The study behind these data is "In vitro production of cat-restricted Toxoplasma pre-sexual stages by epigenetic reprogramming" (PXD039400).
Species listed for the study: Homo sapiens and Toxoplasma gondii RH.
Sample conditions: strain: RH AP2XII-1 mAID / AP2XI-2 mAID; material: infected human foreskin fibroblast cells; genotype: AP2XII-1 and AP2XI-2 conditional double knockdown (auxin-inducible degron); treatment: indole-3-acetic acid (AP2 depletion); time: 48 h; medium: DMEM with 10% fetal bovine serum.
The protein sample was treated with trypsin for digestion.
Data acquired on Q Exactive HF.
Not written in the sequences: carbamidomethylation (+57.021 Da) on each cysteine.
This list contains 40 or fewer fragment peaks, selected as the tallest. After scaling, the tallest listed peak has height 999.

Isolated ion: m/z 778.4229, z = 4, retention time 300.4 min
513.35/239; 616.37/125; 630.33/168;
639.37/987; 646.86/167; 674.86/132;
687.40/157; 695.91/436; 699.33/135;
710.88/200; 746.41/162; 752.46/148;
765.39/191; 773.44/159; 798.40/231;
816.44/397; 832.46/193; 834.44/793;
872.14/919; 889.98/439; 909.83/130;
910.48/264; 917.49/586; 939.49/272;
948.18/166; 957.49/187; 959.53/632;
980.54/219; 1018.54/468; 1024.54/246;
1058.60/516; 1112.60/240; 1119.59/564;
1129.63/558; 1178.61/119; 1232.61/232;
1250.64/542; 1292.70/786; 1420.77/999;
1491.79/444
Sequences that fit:
- ATPNLIAIRPADGTEVAGAYAVWLRDELK - 0.90
Calculated mass: 3109.6560 Da | Explained intensity: 50% | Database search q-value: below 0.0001 | Observed mass: 3109.662 Da | Residues the ladder does not order: A1-N4, A7-D12, G13-V16, G18-A19, W23-K29
Fragment matches: y(7) at 959.53 | y(8) at 1058.60 | y(9) at 1129.63 | y(10) at 1292.70 | y(10)^2 at 646.86 | y(12) at 1420.77 | y(12)^2 at 710.88 | y(13) at 1491.79 | y(13)^2 at 746.41 | y(17)^2 at 939.49 | y(23)^3 at 834.44 | y(24)^3 at 872.14 | y(25)^3 at 909.83 | y(9)-NH3 at 1112.60 | b(21)-NH3^2 at 1018.54